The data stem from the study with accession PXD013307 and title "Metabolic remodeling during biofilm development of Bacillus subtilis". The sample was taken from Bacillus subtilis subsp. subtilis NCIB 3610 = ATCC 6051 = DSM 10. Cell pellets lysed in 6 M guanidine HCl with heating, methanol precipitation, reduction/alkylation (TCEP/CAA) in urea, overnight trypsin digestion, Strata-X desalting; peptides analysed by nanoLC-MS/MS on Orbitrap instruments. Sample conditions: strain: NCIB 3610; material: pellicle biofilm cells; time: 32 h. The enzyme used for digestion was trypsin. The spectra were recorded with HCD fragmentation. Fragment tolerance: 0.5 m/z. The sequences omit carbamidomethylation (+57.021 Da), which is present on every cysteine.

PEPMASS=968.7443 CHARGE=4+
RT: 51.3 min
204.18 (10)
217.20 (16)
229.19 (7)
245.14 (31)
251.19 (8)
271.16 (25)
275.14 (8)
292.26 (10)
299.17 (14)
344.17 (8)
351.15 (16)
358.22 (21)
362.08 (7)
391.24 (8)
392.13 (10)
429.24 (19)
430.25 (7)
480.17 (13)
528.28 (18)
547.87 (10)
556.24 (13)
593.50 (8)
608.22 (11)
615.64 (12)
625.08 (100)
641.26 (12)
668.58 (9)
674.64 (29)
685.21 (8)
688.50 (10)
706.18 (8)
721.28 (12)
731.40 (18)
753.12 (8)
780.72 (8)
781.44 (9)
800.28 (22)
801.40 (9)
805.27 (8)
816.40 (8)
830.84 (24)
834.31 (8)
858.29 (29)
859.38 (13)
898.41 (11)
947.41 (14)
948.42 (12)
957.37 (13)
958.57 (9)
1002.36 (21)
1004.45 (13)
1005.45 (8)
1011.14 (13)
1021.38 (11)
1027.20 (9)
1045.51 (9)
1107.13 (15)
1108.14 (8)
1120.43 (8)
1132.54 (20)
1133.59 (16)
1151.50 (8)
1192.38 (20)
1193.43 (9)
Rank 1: AAGVKEEDFGKPFIAVCNSYIDIVPGHVHLQEFGK
ID confidence: 99%
Theoretical neutral mass: 3870.9403 Da | Error: +2.0 ppm | Share of listed intensity explained: 52% | From protein: Dihydroxy-acid dehydratase (ilvD, P51785) | Protein positions: 24-58 | Taxon: Bacillus subtilis | Precursor neutral mass: 3870.948 Da | Order taken from the database: A1-V4, K5-E6, E7-D8, P12-A15, N18-S19, Y20-V24, G34-K35
Ion assignments: 204.18 is y2 | 271.16 is a4 | 299.17 is b4 | 351.15 is y3 | 480.17 is y4 | 528.28 is a6 | 547.87 is y9^2 | 556.24 is b6 | 608.22 is y5 | 625.08 is y11^2 | 685.21 is b7 or y18^3 | 721.28 is y6 | 780.72 is b15^2 | 800.28 is b8 | 801.40 is b8 iso1 | 858.29 is y7 | 859.38 is y7 iso1 | 947.41 is b9 | 957.37 is y8 | 958.57 is y8 iso1 | 1004.45 is b10 | 1005.45 is b10 iso1 | 1011.14 is b19^2 | 1027.20 is y18^2 | 1107.13 is y19^2 | 1132.54 is b11 | 1133.59 is b11 iso1 | 1151.50 is y10